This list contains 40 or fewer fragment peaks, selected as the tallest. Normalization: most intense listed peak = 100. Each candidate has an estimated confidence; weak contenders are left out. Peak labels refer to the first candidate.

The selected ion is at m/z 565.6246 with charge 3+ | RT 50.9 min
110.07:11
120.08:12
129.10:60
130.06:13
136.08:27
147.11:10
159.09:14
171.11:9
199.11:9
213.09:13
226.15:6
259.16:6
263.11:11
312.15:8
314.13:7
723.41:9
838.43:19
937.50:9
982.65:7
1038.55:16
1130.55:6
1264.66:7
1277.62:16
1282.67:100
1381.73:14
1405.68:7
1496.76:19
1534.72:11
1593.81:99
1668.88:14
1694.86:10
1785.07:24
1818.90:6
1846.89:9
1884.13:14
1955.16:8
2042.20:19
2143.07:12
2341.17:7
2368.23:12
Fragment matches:
- y1+, 147.11
- y6+, 723.41
- y7+, 838.43
- y8+, 937.50
- y9+, 1038.55
- y11+, 1282.67
- y12+, 1381.73
- y13+, 1496.76
- y14+, 1593.81
- b2+, 199.11
- b3+, 314.13
- y1-H2O+, 129.10
- y11-H2O+, 1264.66
- a2+, 171.11
- precursor+, 1694.86
- internal PD, 213.09
- internal PDV, 312.15
- imm. F, 120.08
- imm. Y, 136.08
Ranked matches: {"TPDVPFTVDKDGYIK": 0.99}
Elemental formula: C78H119N17O25; Precursor error: -2.6 ppm; Intensity explained: 66%; Backbone bonds with an ion: 9 of 14; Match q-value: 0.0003; From protein: Calsyntenin-1 (CLSTN1, F1MD95); Residues: 206-220; Residues the ladder does not order: P5-F6, K10-I14

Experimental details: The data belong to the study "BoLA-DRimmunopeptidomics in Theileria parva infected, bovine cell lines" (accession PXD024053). The sample derives from Bos taurus. These are peptides measured without any protease digest.